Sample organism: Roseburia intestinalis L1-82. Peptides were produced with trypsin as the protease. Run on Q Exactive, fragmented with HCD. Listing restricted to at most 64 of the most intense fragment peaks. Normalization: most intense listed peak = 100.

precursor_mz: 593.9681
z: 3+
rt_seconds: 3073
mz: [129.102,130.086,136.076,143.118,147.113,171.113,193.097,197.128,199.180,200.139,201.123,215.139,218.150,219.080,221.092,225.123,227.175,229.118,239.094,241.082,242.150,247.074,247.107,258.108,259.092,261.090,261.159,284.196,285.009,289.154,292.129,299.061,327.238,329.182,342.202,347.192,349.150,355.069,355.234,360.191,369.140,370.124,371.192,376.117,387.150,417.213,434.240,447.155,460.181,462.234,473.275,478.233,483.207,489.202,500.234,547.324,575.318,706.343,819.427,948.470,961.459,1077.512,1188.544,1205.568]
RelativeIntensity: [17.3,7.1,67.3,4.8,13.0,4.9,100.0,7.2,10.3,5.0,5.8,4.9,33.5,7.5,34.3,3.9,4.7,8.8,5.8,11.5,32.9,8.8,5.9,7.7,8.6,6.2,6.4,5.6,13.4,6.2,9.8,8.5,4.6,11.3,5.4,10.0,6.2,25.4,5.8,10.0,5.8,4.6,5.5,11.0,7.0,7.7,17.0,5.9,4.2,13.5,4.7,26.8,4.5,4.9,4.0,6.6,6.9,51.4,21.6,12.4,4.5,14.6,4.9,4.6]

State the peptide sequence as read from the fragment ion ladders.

Neutral precursor mass: 1778.882 Da, from m/z 593.9681 at charge 3+.

With water plus a proton (19.018) as the starting point, the y ladder from the C-terminus reads:
y1 147.113: +128.095 = K
y2 218.150: +71.037 = A
y3 347.192: +129.042 = E
y4 478.233: +131.041 = M
y6 706.343: +228.110 = tentatively D + L/I, or E + V, or M + P, order unknown
y7 819.427: +113.084 = L/I
y8 948.470: +129.043 = E
y9 1077.512: +129.042 = E
y10 1205.568: +128.056 = Q
Whole peptide (MH+) minus the last y ion: 574.32 = an unassigned stretch

For the b series, read from the N-terminus and start from a proton (1.007):
b2 221.092: +220.085 = tentatively G + Y, order unknown
b3 292.129: +71.037 = A
b4 349.150: +57.021 = G
b5 462.234: +113.084 = L/I
b6 575.318: +113.084 = L/I
b? 961.459: +386.141 = an unassigned stretch

Combined: [220.085 Da]AGLLQEEL[228.110 Da]MEAK. These steps give only the mass of each gap. L = Leu or Ile.

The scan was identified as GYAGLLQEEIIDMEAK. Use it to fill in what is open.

- GY: calculated 220.085, observed 220.085
- ID: calculated 228.111, observed 228.110
The whole peptide comes to 1778.876 Da, against 1778.882 measured.

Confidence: 99%
Marked peaks: y1-18 = 129.102, y1-17 = 130.086, Imm-Y = 136.076, internal GL-28 = 143.118, y1 = 147.113, internal GL = 171.113, a2 = 193.097, internal LL-28 = 199.180, y2-18 = 200.139, y2-17 = 201.123, y2 = 218.150, internal DM-28 = 219.080, b2 = 221.092, internal LL = 227.175, internal ID = 229.118, internal EE-18 = 241.082, internal LQ = 242.150, internal DM = 247.074, internal QE = 258.108, internal EE = 259.092, internal ME = 261.090, internal GLL = 284.196, b3 = 292.129, y3-18 = 329.182, internal IID = 342.202, y3 = 347.192, b4 = 349.150, internal LLQ = 355.234, internal QEE-18 = 369.140, internal LQE = 371.192, internal DME = 376.117, internal QEE = 387.150, a5 = 434.240, internal DMEA = 447.155, b5 = 462.234, y4 = 478.233, internal IDME = 489.202, internal LQEE = 500.234, a6 = 547.324, b6 = 575.318, y6 = 706.343, y7 = 819.427, y8 = 948.470, b9 = 961.459, y9 = 1077.512, y10-17 = 1188.544, y10 = 1205.568